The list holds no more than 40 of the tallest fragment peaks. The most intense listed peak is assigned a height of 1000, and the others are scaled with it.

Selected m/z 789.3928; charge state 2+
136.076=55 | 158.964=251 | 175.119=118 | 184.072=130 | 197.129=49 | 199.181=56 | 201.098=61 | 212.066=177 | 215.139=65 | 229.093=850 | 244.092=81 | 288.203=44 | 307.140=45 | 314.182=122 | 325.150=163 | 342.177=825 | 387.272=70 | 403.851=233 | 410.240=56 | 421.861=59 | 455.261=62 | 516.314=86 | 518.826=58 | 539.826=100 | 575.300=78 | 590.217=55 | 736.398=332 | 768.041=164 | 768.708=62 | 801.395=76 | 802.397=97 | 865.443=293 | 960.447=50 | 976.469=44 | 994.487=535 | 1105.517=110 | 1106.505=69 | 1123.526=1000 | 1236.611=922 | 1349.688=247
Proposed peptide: NNLLEEEGYEVLR (high)
PTMs: none; Elemental formula: C68H108N18O25; Theoretical neutral mass: 1576.7733 Da; Explained intensity: 78%; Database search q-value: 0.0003; Observed mass: 1576.771 Da; Order taken from the database: G8-Y9
Peak identities:
y9 1123.526
y10 1236.611
b2 229.093
b3 342.177
y8 994.487
y6 736.398
y7 865.443
y11 1349.688
b2-NH3 212.066
b3-NH3 325.150
a3 314.182
y1 175.119
y9-H2O 1105.517
y4 516.314
y3 387.272
y9-NH3 1106.505
b4 455.261
a2 201.098
Imm-Y 136.076
y8-H2O 976.469
y2 288.203

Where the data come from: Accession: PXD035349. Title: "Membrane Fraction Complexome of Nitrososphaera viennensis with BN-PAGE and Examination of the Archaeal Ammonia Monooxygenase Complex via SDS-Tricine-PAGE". Species of origin: Nitrososphaera viennensis EN76. Conditions of this sample: strain: EN76; material: membrane fraction; medium: freshwater medium with ammonium chloride and pyruvate; setting: continuous bioreactor culture; extract: n-dodecyl-beta-D-maltoside solubilised membrane proteins, gel bands. Proteolytic enzyme: trypsin. The mass spectrometer was Q Exactive HF. Fragments with a clear isotope pattern were recalculated as singly charged ions.